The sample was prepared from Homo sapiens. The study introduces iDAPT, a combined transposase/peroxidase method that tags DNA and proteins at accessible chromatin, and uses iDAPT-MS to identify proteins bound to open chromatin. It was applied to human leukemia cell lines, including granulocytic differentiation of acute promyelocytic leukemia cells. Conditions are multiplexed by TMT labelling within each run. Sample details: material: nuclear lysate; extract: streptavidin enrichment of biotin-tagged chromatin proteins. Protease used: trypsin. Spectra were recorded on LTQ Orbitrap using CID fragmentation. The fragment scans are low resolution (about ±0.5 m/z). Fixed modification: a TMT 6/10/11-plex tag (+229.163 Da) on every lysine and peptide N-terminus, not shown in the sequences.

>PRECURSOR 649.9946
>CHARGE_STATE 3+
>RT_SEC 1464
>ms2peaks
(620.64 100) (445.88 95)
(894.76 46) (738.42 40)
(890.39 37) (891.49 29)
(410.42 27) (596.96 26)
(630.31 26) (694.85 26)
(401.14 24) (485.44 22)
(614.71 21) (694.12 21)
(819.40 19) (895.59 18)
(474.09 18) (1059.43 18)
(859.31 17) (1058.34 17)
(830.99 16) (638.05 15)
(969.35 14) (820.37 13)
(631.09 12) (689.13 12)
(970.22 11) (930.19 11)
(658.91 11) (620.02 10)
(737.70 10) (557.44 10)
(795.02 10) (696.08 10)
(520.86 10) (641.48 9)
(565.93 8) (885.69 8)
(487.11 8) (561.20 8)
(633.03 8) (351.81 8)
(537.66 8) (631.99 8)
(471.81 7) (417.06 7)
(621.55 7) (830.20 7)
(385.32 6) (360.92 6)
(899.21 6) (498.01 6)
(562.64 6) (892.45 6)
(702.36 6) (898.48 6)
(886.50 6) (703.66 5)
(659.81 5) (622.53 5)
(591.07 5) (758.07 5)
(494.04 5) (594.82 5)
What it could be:
* AGFQSVAPSGGAGASGGAGAAA | highly likely
Modified residues: only the fixed ones | Formula: C79[13C]4H131N24[15N]O29 | Monoisotopic mass: 1946.9649 Da | Precursor error: -1.5 ppm | Source protein: SWI/SNF-related matrix-associated actin-dependent regulator of chromatin subfamily D member 1 (SMARCD1, Q96GM5) | Neutral mass: 1946.962 Da | Order taken from the database: A1-V6, P8-G11, A18-G19
Matched peaks: b7++ at 445.88 | b20++ at 894.76 | b7 at 890.39 | b12++ at 630.31 | b14++ at 694.12 | b6 at 819.40 | y7 at 474.09 | b19++ at 859.31 | y15 at 1058.34 | b8-H2O at 969.35 | y10 at 689.13 | b21++ at 930.19 | b13++ at 658.91 | b15++ at 737.70 | b17++ at 795.02 | b3-H2O at 487.11 | y8 at 561.20 | y6 at 417.06 | b5-H2O at 702.36 | b11++ at 594.82